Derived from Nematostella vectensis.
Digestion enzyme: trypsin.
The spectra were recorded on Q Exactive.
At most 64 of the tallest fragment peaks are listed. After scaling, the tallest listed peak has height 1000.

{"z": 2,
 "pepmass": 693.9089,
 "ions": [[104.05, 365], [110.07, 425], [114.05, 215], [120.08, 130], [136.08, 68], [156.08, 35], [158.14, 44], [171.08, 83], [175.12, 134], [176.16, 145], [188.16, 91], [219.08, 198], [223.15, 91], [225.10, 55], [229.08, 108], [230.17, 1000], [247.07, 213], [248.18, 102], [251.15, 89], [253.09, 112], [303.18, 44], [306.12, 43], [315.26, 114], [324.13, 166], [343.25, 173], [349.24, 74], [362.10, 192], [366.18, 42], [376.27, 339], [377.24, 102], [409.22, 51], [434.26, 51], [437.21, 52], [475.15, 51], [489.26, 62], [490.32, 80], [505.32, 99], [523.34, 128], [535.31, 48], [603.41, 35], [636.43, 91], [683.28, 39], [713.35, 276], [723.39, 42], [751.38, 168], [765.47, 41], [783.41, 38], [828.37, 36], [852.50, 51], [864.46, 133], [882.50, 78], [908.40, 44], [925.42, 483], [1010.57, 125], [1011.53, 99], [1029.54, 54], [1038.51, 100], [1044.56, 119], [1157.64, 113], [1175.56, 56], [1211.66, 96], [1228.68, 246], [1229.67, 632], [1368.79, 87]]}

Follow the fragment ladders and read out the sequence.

The neutral mass of the precursor (m/z 693.9089, 2+) is 1385.803 Da.

Take water plus a proton (19.018) as the start and read the y series from the C-terminus:
y1 376.27: +357.25 = K(+229.16)
y2 523.34: +147.07 = F
y3 636.43: +113.09 = L/I
y4 765.47: +129.04 = E
y5 852.50: +87.03 = S
y7 1010.57: +158.07 = a mass that would fit A + S, or G + T
End of the y ladder to MH+: 376.24 = F with the terminal +229.16

Reading the b ions from the N-terminus, with a proton (1.007) as the start:
b1 377.24: +376.23 = F with the terminal +229.16
b2 434.26: +57.02 = G
b3 535.31: +101.05 = T
b5 751.38: +216.07 = a mass that would fit D + T, or E + S
b6 864.46: +113.08 = L/I
b7 1011.53: +147.07 = F
Last b -> MH+ - H2O (whole peptide): 357.27 = K(+229.16)

The peptide that matches is [TMT6plex]-FGTSELFK[TMT6plex], with a calculated mass of 1385.796 Da. The steps do not tell L from I, so the letters chosen there are not shown by the ladders.

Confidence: 0.99
Marked peaks:
230.17,intact tag
376.27,y1
751.38,b5
864.46,b6
120.08,Imm-F
523.34,y2
1010.57,y7
377.24,b1
1011.53,b7
636.43,y3
349.24,a1
434.26,b2
852.50,y5
535.31,b3
723.39,a5
765.47,y4